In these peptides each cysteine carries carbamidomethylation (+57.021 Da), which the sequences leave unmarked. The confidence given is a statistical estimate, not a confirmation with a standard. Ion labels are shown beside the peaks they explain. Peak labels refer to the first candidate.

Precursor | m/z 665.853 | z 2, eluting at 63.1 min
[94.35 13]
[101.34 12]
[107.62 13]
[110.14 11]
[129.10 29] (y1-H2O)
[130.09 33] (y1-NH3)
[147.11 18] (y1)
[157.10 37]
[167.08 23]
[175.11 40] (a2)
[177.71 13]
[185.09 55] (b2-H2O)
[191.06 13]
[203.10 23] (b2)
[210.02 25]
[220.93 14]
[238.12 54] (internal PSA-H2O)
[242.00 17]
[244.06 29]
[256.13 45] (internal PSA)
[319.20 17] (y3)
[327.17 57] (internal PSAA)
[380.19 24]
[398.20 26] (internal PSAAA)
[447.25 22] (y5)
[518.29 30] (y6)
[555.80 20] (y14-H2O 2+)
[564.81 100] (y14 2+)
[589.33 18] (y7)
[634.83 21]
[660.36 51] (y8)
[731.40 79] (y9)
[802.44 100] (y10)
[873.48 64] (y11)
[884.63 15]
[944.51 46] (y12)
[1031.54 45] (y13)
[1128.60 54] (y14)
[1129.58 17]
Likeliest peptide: TTPSAAAAAAAAGTAK - 0.99
PTMs: none
Theoretical neutral mass: 1329.6888 Da
Share of listed intensity explained: 78%
Cleavages seen: 12 of 15
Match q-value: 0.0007
Protein's organism: Trypanosoma cruzi
Observed mass: 1329.691 Da
Peptide ends: one end was not made by the enzyme
Order not shown by the fragments: A12-G13, T14-A15

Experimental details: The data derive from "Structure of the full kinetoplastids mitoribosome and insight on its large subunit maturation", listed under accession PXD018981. Organisms in this study: Leishmania tarentolae and Trypanosoma cruzi cruzi. Proteins precipitated in cold ammonium acetate/methanol, digested with trypsin, analysed by nanoLC-MS/MS on a Q Exactive Plus with EASY-nanoLC 1000, label-free. The digesting enzyme was trypsin.